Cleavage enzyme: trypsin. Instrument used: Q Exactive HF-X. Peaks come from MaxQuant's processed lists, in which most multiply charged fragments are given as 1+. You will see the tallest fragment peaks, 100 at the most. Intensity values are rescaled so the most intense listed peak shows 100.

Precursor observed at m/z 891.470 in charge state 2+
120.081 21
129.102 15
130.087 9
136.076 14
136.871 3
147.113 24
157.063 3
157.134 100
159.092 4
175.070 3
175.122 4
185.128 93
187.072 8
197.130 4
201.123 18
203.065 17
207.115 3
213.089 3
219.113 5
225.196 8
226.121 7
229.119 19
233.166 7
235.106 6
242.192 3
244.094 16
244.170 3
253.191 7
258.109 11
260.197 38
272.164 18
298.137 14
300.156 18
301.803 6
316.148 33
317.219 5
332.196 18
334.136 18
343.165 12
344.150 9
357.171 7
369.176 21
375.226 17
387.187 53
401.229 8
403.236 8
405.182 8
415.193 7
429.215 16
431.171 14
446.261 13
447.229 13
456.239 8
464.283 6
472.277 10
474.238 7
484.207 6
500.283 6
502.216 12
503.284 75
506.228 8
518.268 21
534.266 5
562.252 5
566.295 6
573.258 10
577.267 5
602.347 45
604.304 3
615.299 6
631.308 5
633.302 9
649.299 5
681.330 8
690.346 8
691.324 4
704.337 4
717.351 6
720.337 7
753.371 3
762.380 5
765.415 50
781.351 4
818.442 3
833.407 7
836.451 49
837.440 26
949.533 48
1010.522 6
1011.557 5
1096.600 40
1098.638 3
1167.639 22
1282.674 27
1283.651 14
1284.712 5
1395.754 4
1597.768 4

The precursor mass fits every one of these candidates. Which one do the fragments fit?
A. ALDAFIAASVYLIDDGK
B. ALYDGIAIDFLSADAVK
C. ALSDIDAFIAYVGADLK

The answer is C. Looking at matched b and y ions, we get 4 for A, 4 for B and 18 for C.

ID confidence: 0.99
Peak labels:
m/z 147.113: y1 +K
m/z 260.197: y2 +L
m/z 375.226: y3 +D
m/z 446.261: y4 +A
m/z 503.284: y5 +G
m/z 602.347: y6 +V
m/z 765.415: y7 +Y
m/z 836.451: y8 +A
m/z 949.533: y9 +I
m/z 1096.600: y10 +F
m/z 1167.639: y11 +A
m/z 1282.674: y12 +D
m/z 1395.754: y13 +I
m/z 185.128: b2 +AL
m/z 272.164: b3 +S
m/z 387.187: b4 +D
m/z 615.299: b6 +ID
m/z 833.407: b8 +AF
m/z 129.102: y1-H2O
m/z 130.087: y1-NH3
m/z 818.442: y8-H2O
m/z 369.176: b4-H2O
m/z 157.134: a2
m/z 175.070: int SD-CO
m/z 187.072: int DA
m/z 201.123: int LS
m/z 203.065: int SD
m/z 207.115: int AY-CO
m/z 219.113: int AF
m/z 229.119: int DI
m/z 235.106: int AY
m/z 244.094: int GAD
m/z 298.137: int LSD-H2O
m/z 300.156: int IDA
m/z 316.148: int LSD
m/z 332.196: int AFI
m/z 403.236: int AFIA
m/z 120.081: imm. F
m/z 136.076: imm. Y